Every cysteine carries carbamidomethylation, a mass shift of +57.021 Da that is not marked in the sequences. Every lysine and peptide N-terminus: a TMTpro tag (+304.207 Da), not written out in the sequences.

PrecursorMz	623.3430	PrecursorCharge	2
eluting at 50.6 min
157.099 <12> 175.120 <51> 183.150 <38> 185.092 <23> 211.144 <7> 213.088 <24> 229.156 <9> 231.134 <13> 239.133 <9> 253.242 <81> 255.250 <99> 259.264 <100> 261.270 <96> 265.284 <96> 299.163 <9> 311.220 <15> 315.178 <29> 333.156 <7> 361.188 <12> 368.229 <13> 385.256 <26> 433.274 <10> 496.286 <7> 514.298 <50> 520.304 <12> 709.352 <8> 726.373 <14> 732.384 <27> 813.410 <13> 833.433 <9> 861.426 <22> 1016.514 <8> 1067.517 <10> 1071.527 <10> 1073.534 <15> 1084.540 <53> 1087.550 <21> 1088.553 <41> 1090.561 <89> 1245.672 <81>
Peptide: QSPDEPLR
Match confidence: near certain
Lower-ranked matches: nothing close
Chemical formula: C47[13C]7H89N13[15N]2O18
Theoretical neutral mass: 1244.6686 Da
Precursor mass error: +2.3 ppm
Explained intensity: 27%
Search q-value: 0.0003
Observed mass: 1244.671 Da
Stretches of unproven order: P3-D4, P6-L7
Assignments:
1245.672	precursor+
175.120	y1+
514.298	y4+
732.384	b4+
385.256	y3+
861.426	b5+
726.373	y6+
368.229	y3-NH3+
813.410	y7+
520.304	b2+
433.274	b1+
833.433	a5+
709.352	y6-NH3+
496.286	y4-H2O+

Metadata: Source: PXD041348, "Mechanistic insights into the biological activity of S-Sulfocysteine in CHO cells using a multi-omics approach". Biological source: Cricetulus griseus. Recorded for this sample: run type: fraction series; strain: CHO-K1 GS; material: cells; extract: tryptic peptides, high pH reversed-phase fraction; fraction: fraction 1. The protease here was trypsin. MS used: timsTOF Pro.